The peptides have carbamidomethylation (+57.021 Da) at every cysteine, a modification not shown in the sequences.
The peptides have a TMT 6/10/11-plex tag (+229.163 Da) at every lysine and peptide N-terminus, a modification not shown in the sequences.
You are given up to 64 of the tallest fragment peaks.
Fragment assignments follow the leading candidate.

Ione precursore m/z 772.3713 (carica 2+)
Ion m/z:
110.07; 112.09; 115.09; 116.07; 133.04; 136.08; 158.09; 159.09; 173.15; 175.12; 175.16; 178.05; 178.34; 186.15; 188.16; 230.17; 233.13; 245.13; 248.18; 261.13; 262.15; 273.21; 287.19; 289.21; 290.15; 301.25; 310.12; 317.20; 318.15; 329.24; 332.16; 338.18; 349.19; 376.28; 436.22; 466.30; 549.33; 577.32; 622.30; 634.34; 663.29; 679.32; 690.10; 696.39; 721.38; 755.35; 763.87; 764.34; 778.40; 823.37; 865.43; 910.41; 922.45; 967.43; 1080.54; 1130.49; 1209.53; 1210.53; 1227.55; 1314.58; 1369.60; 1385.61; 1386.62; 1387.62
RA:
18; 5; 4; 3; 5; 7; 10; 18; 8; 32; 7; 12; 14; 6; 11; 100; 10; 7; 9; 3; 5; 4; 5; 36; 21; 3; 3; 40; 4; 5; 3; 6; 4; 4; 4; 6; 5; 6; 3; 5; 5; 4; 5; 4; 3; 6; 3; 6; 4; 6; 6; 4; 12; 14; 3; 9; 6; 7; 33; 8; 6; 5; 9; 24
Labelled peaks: 112.09 immonium R-NH3, 136.08 immonium Y, 158.09 y1-NH3, 159.09 immonium W, 175.12 y1, 230.17 whole tag, 233.13 internal PY-CO, 245.13 y2-NH3, 261.13 internal PY, 262.15 y2, 289.21 a1, 317.20 b1, 318.15 internal PYG, 332.16 y3-NH3, 349.19 y3, 436.22 y4, 549.33 a3, 577.32 b3, 622.30 y5, 634.34 b4, 679.32 y6, 721.38 b5, 778.40 b6, 823.37 y8, 865.43 b7, 910.41 y9, 922.45 b8, 967.43 y10, 1130.49 y11, 1209.53 y12-H2O, 1210.53 y12-H2O M+1, 1227.55 y12
Putative peptide: SPYGSGSGWSSSR
Probability: 99%
Mods: only the fixed ones
Monoisotopic mass: 1542.7266 Da
Intensity explained: 63%
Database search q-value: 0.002
Taxon: Homo sapiens
Termini: one end was not made by the enzyme
Stretches of unproven order: none

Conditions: Organisms in this study: Homo sapiens and Rattus norvegicus. Digested with trypsin. MS/MS on Orbitrap Fusion Lumos, fragmentation by HCD.